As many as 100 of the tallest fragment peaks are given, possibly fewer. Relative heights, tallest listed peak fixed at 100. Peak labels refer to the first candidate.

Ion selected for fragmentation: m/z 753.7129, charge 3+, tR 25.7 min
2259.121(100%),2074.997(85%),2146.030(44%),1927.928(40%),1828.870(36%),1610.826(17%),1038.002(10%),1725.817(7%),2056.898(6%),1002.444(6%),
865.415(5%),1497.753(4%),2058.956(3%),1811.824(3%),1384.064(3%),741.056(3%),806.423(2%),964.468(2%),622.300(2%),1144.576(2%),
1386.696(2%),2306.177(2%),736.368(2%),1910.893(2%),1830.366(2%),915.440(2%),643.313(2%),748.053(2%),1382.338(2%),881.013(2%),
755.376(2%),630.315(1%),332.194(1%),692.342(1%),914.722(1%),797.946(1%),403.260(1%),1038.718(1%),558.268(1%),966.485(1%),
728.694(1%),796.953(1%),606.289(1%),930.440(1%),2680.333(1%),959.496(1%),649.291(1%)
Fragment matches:
| m/z | ion |
|---|---|
| 736.368 | y6 |
| 865.415 | y7 |
| 1497.753 | y12 |
| 1610.826 | y13 |
| 1828.870 | y15 |
| 1927.928 | y16 |
| 964.468 | y16²⁺ |
| 643.313 | y16³⁺ |
| 2074.997 | y17 |
| 1038.002 | y17²⁺ |
| 692.342 | y17³⁺ |
| 2146.030 | y18 |
| 332.194 | b3 |
| 649.291 | b6 |
| 1144.576 | b10 |
| 1811.824 | y15-NH3 |
| 1910.893 | y16-NH3 |
| 2259.121 | prec |
Proposed sequence: LAFVCDIRPEIHENYRING
Confidence in the match: 0.99
Formula: C100H155N29O29S; Precursor mass error: -4.3 ppm; Share of listed intensity explained: 85%; Cleavages seen: 9 of 18; From protein: V-type proton ATPase subunit G 1 (Atp6v1g1, Q9CR51); Protein positions: 100-118; Measured neutral mass: 2258.117 Da

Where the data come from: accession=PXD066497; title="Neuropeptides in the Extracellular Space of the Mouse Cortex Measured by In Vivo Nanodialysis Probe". Species of origin: Mus musculus. The analysis was done without digesting the sample with a protease. MS used: timsTOF Pro.